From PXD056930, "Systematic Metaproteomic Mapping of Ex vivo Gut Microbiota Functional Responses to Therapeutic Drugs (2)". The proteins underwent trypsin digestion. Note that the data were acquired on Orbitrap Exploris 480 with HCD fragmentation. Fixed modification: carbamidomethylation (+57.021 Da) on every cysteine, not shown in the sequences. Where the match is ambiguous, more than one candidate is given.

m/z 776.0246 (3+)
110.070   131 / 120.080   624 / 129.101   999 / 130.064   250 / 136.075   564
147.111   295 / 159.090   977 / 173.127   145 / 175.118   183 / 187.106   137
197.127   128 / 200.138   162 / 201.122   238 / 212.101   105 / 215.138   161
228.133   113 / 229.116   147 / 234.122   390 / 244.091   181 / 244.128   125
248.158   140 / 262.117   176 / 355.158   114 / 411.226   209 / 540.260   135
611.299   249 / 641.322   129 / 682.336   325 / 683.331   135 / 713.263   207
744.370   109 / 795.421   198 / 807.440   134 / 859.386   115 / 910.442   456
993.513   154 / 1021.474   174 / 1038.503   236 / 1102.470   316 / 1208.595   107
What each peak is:
  147.11 y1 +K
  248.16 y2 +T
  411.23 y3 +Y
  540.26 y4 +E
  611.30 y5 +A
  682.34 y6 +A
  795.42 y7 +L
  910.44 y8 +D
  1038.50 y9 +Q
  262.12 b2 +NF
  744.37 b6
  859.39 b7 +D
  1102.47 b9 +QD
  129.10 y1-18
  1021.47 y9-17
  234.12 a2
  201.12 DL-28 internal
  229.12 DL internal
  244.09 QD internal
  355.16 PEQ internal
  713.26 PEQDQD internal
  120.08 Imm-F
  136.08 Imm-Y
  159.09 Imm-W
Possible sequences:
- NFKPEQDQDWQDLAAEYTK (prob. 99%)
Chemical formula: C103H148N26O36
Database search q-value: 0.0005
Cleavage: one end was not made by the enzyme
Residues the ladder does not order: N1-F2, K3-Q6, Q8-D9